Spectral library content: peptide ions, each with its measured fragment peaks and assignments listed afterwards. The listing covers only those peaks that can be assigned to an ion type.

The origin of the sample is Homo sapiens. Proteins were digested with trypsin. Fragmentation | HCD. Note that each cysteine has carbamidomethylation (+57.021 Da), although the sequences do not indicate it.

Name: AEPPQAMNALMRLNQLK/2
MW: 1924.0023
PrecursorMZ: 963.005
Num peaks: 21
147.112 3 y_1
173.091 5 a_2
201.088 9 b_2
227.103 2 internal EP
260.195 3 y_2
298.139 4 b_3
323.172 9 internal PPQ
388.257 1 y_3
394.209 8 internal PPQA
502.300 2 y_4
525.254 3 internal PPQAM
594.298 3 b_6
765.922 2 y_13^2
814.439 11 y_14^2
854.468 7 y_15-NH3^2
862.969 100 y_15^2
927.508 3 y_16^2
954.503 3 prec-NH3^2
1200.695 7 y_10
1331.725 10 y_11
1402.770 10 y_12
P(correct): 0.99

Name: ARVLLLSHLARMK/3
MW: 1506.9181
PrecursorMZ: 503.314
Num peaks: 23
110.071 100 imm(H)
129.102 14 y_1-H2O
130.087 9 y_1-NH3
147.113 15 y_1
197.105 5 internal SH-CO
211.122 8 b_2-NH3
223.158 4 internal HL-CO
225.100 10 internal SH
251.153 7 internal HL
278.157 4 y_2
378.225 10 y_6^2
421.738 6 y_7^2
434.259 6 y_3
440.302 16 b_4
478.293 6 internal HLAR
488.273 6 y_4-NH3
505.293 55 y_4
553.383 52 b_5
618.376 70 y_5
666.469 28 b_6
735.487 18 b_7-H2O
753.501 50 b_7
755.430 18 y_6
P(correct): 0.99

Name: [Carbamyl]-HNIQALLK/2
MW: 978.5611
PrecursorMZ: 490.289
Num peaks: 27
101.071 7 imm(Q)
110.072 100 imm(H)
129.103 93 y_1-H2O
130.087 42 y_1-NH3
147.113 61 y_1
153.078 39 a_1
181.073 91 b_1
200.104 8 internal QA
228.134 7 internal NI
242.151 7 internal IQ
242.187 14 y_2-H2O
260.198 27 y_2
278.089 8 b_2-NH3
295.116 16 b_2
313.188 19 internal IQA
373.283 9 y_3
391.175 13 b_3-NH3
408.202 9 b_3
427.231 20 internal NIQA
444.319 11 y_4
519.231 15 b_4-NH3
536.261 6 b_4
572.379 7 y_5
590.270 36 b_5-NH3
607.296 14 b_5
685.459 10 y_6
799.506 18 y_7
P(correct): 0.99

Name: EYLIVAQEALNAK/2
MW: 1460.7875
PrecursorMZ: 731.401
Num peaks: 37
101.072 15 imm(Q)
102.056 13 a_1
129.102 95 y_1-H2O
130.087 31 y_1-NH3
136.076 35 imm(Y)
147.113 54 y_1
158.092 8 internal NA-CO
185.165 34 internal IV-CO
186.088 10 internal NA
199.181 23 internal LI-CO
200.103 13 internal AQ
201.124 12 y_2-NH3
213.160 13 internal IV
218.150 14 y_2
227.175 14 internal LI
228.135 9 internal LN
265.118 93 a_2
275.102 24 b_2-H2O
277.153 8 internal YL
293.113 100 b_2
299.172 10 internal VAQ
315.167 12 y_3-NH3
329.145 17 internal AQE
332.193 32 y_3
388.186 28 b_3-H2O
400.183 13 internal AQEA
406.197 39 b_3
445.277 21 y_4
501.270 9 b_4-H2O
516.314 20 y_5
519.287 8 b_4
645.360 14 y_6
756.392 11 y_7-NH3
773.415 8 y_7
844.452 41 y_8
943.522 37 y_9
1056.609 13 y_10
P(correct): 0.99

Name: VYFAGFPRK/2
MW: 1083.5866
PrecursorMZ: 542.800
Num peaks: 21
120.081 33 imm(F)
129.102 7 y_1-H2O
130.086 3 y_1-NH3
136.076 66 imm(Y)
147.112 4 y_1
191.118 7 internal FA-CO
219.113 7 internal FA
235.144 90 a_2
263.139 48 b_2
276.134 4 internal FAG
283.144 14 internal YF-CO
311.138 8 internal YF
382.176 3 internal YFA
400.265 10 y_3
410.209 5 b_3
411.737 6 y_7^2
493.265 6 y_8^2
604.356 38 y_5
675.393 62 y_6
822.462 100 y_7
985.526 18 y_8
P(correct): 0.99